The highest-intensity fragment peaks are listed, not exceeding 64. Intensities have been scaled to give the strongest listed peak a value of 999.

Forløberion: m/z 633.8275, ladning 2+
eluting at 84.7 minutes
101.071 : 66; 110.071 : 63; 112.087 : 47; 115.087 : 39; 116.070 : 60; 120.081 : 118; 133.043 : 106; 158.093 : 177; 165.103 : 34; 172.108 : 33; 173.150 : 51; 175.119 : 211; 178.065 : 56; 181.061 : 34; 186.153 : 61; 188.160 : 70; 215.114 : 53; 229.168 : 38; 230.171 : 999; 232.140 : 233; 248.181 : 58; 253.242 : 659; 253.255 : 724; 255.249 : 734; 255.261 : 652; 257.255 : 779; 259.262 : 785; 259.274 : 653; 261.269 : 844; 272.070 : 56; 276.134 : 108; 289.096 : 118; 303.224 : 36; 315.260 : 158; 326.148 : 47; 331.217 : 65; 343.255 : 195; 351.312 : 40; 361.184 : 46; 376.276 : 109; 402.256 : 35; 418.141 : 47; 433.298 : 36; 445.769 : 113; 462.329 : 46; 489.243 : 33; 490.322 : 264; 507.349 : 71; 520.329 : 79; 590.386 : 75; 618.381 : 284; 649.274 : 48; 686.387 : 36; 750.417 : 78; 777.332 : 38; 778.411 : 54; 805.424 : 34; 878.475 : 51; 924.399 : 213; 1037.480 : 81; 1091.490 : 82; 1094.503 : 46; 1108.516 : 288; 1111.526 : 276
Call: [TMT6plex]-LFQC[Carbamidomethyl]QEGR (confident)
Calculated monoisotopic mass: 1265.6389 Da | Precursor mass error: +1.2 ppm | Share of listed intensity explained: 30% | Bond coverage: 7 of 7 | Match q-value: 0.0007 | Protein: Polypeptide N-acetylgalactosaminyltransferase (MGAL_10B045222, A0A8B6CLX0) | Residues: 529-536 | Organism: Mytilus galloprovincialis | Precursor neutral mass: 1265.640 Da | Order not fixed by the main ion series: none
What each peak is: 175.119 y1, 232.140 y2, 361.184 y3, 489.243 y4, 649.274 y5, 777.332 y6, 924.399 y7, 343.255 b1, 490.322 b2, 618.381 b3, 778.411 b4, 158.093 y1-NH3, 215.114 y2-NH3, 315.260 a1, 462.329 a2, 590.386 a3, 750.417 a4, 101.071 imm. Q, 112.087 imm. R-NH3, 120.081 imm. F, 133.043 imm. C(cam), 230.171 cleaved tag

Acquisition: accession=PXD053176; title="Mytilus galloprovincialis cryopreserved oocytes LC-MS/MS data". Species: Mytilus galloprovincialis. Proteins were subjected to digestion with trypsin. Measured on LTQ Orbitrap Elite.